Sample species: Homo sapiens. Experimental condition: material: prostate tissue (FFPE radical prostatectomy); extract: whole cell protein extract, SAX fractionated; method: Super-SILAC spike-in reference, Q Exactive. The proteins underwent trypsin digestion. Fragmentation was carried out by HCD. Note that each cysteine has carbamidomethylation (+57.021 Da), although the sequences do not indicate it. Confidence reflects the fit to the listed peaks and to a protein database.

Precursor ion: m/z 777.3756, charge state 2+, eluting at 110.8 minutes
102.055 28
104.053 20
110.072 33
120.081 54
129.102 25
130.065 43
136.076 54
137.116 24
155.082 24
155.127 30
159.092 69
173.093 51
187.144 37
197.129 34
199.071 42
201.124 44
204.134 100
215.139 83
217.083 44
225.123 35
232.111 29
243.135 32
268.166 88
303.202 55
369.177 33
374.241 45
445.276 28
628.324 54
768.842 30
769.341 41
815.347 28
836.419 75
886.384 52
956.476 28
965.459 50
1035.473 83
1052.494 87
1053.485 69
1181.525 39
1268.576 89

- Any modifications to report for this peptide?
  Yes. Mods: deamidation on N8.

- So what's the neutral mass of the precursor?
  In daltons, 1552.737, from (m/z − 1.00728) × 2.

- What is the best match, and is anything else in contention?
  {"ATLSESEN[+0.9840]FEAAVGK": "confident, 99%"}

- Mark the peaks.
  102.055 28 immonium E
104.053 20 n/a
110.072 33 n/a
120.081 54 immonium F
129.102 25 y1-H2O
130.065 43 n/a
136.076 54 n/a
137.116 24 n/a
155.082 24 b2-H2O
155.127 30 n/a
159.092 69 n/a
173.093 51 b2
187.144 37 internal TL-CO
197.129 34 internal TL-H2O
199.071 42 internal SE-H2O
201.124 44 internal LS
204.134 100 y2
215.139 83 internal TL
217.083 44 internal SE
225.123 35 n/a
232.111 29 n/a
243.135 32 n/a
268.166 88 b3-H2O
303.202 55 y3
369.177 33 n/a
374.241 45 y4
445.276 28 y5
628.324 54 n/a
768.842 30 n/a
769.341 41 n/a
815.347 28 b8-H2O
836.419 75 y8
886.384 52 n/a
956.476 28 n/a
965.459 50 y9
1035.473 83 y10-NH3
1052.494 87 y10
1053.485 69 n/a
1181.525 39 y11
1268.576 89 y12

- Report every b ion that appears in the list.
  b2.

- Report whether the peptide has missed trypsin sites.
  No site was missed.

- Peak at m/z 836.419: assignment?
  What appears at m/z 836.419 is y8, namely the last 8 residues (NFEAAVGK), charge 1+.

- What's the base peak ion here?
  You are looking at y2 at m/z 204.134, which corresponds to the last 2 residues (GK), charge 1+.